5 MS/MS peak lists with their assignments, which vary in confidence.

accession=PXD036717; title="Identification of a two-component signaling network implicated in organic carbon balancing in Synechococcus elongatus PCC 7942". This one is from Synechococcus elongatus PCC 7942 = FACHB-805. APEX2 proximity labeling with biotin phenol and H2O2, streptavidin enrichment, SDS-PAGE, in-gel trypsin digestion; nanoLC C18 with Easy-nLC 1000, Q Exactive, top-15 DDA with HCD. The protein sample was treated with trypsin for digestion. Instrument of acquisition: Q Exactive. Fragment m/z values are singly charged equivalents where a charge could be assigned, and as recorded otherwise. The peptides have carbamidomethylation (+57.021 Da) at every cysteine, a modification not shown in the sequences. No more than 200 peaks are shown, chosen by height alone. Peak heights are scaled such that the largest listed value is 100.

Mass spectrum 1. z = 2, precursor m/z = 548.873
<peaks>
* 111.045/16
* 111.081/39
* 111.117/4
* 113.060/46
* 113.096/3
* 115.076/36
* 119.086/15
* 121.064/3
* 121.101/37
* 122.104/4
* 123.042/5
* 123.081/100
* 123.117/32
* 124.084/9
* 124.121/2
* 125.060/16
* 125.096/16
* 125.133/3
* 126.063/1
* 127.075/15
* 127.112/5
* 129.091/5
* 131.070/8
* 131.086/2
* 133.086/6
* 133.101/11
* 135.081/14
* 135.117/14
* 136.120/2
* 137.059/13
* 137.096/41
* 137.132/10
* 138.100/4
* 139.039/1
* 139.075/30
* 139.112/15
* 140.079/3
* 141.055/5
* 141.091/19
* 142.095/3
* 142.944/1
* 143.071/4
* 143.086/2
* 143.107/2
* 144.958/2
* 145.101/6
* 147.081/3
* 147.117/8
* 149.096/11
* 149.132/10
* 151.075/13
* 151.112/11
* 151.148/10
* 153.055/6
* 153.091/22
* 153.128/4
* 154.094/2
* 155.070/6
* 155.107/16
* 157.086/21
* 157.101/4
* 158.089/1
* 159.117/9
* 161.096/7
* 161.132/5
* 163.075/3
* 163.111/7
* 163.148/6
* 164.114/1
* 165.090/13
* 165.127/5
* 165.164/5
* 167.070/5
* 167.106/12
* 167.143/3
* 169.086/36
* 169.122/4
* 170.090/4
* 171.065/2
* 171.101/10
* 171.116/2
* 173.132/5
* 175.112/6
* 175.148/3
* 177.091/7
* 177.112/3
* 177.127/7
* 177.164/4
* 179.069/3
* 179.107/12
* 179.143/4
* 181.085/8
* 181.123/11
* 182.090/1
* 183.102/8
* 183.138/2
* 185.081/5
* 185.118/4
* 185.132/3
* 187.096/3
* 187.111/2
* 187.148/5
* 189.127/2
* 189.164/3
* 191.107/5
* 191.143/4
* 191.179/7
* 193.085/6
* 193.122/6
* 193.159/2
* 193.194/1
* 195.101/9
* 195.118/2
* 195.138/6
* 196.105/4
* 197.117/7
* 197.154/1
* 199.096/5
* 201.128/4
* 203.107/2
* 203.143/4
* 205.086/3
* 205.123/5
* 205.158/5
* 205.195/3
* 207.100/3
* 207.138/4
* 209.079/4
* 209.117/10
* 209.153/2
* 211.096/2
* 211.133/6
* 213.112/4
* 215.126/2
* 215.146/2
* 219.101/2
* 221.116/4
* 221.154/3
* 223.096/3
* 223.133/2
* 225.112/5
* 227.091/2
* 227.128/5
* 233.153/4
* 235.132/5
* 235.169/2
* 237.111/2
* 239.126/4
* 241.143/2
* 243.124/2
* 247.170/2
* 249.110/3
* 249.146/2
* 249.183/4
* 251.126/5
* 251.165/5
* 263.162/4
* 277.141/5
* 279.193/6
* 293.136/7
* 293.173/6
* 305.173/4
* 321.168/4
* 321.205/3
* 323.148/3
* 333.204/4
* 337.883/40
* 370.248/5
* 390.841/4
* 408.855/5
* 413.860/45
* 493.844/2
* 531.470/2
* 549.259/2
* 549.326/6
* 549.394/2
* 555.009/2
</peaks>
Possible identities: no confident match

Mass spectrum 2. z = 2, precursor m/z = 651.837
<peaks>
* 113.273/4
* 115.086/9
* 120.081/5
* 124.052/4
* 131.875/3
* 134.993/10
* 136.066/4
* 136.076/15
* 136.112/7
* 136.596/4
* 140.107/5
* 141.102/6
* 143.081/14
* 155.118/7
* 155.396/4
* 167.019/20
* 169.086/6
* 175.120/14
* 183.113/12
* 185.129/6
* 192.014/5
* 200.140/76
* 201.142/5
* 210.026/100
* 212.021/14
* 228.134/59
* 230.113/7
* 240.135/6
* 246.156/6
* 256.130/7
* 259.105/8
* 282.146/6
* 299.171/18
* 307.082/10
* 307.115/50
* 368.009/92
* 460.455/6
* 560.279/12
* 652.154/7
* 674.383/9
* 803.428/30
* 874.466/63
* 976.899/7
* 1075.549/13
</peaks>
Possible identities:
* AASGNVEEVSALR: toss-up, 60%
Assigned peaks:
m/z 803.43: y7
m/z 175.12: y1
m/z 143.08: b2
m/z 115.09: a2
m/z 674.38: y6
m/z 230.11: b3

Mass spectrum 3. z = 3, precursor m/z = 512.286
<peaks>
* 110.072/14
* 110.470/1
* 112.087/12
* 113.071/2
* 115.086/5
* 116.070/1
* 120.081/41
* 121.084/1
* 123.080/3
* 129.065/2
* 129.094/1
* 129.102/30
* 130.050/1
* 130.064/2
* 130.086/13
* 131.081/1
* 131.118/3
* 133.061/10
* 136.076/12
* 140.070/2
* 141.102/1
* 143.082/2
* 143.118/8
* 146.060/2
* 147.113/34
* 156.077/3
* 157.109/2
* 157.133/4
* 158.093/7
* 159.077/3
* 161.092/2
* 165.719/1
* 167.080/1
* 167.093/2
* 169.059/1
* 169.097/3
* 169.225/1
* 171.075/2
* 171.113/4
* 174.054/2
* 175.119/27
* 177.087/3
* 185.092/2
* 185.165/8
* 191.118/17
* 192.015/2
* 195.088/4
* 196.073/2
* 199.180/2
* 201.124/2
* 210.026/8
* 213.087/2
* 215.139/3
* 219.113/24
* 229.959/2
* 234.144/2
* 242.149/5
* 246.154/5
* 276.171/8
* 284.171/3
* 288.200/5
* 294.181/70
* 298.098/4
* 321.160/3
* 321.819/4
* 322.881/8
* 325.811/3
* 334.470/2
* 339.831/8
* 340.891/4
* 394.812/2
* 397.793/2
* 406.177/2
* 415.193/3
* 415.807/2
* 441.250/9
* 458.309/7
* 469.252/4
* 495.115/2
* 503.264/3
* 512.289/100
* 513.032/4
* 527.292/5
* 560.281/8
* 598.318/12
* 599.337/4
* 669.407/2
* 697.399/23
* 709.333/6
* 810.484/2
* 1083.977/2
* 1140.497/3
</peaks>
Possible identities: no peptide assigned

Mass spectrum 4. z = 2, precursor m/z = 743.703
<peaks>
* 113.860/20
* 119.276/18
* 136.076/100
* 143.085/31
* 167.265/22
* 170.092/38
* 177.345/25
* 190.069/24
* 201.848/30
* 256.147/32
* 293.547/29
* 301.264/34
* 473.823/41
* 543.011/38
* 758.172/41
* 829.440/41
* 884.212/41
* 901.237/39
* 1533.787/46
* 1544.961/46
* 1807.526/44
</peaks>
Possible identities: unidentified

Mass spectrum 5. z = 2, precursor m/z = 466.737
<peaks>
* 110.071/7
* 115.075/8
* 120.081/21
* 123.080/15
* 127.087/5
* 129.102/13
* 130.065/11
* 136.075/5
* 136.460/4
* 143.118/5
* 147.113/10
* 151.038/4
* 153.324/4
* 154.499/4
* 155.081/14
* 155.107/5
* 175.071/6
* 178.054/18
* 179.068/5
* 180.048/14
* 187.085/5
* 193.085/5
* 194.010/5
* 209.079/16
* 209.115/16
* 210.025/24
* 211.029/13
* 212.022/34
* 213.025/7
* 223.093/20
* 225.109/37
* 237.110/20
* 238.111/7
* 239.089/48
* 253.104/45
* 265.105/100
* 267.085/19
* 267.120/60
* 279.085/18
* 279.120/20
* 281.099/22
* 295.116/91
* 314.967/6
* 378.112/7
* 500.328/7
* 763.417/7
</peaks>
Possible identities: no reliable match